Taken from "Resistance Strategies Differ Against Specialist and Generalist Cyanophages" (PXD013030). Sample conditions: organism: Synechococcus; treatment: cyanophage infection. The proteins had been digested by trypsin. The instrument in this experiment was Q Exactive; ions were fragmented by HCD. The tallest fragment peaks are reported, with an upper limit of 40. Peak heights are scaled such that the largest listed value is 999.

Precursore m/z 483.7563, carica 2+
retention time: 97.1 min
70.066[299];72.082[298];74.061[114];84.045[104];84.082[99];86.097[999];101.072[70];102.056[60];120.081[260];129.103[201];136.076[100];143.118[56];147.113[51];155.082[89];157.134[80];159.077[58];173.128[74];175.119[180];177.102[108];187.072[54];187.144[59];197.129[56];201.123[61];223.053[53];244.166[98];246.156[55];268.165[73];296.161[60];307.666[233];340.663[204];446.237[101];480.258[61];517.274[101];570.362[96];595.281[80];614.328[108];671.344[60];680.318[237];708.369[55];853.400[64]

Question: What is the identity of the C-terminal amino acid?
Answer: R = arginine.

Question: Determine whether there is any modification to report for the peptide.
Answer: Yes. To be listed: cyclisation to pyroglutamate on the N-terminus.

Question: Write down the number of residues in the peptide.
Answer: A total of 10 residues.

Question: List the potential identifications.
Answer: [-17.0265]-QLAGPAAEAR
Match probability: 0.99

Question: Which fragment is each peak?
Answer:
175.119 → y1
246.156 → y2
446.237 → y4
517.274 → y5
614.328 → y6
307.666 → y6++
671.344 → y7
296.161 → b3
84.045 → a1
197.129 → a2
268.165 → a3
155.082 → internal GP
70.066 → P immonium
86.097 → L/I immonium
101.072 → Q immonium
102.056 → E immonium

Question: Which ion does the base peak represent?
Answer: The peak at m/z 86.097 comes from L/I immonium, that is, the immonium ion of leucine or isoleucine.

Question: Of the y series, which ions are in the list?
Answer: y1, y2, y4, y5, y6 and y7.